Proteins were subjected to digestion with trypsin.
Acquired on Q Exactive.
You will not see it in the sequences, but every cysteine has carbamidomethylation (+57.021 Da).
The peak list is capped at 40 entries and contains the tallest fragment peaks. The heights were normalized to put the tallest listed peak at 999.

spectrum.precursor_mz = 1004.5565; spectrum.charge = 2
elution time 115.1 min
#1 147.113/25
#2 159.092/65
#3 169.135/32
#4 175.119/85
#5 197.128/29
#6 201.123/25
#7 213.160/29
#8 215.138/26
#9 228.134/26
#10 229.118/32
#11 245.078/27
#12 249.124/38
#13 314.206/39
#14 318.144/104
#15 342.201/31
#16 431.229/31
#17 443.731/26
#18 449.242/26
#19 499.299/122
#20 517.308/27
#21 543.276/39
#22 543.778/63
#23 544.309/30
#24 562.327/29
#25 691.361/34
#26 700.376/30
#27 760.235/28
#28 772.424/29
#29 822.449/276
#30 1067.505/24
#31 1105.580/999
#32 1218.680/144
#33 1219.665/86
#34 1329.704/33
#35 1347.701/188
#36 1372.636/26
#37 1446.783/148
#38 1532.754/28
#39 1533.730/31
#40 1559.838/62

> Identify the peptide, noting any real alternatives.
FTSLLVELPWPPEGPGIR - 90%

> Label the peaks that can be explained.
mz,ion
159.092,W immonium
175.119,y1+
201.123,int. SL
213.160,int. LV
229.118,int. VE
249.124,b2+
314.206,int. SLL
318.144,b3-H2O+
342.201,int. LVE
431.229,b4-H2O+
449.242,b4+
499.299,y5+
544.309,b5-H2O+
562.327,b5+
772.424,b7-H2O+
822.449,y8+
1105.580,y10+
1218.680,y11+
1329.704,y12-H2O+
1347.701,y12+
1446.783,y13+
1559.838,y14+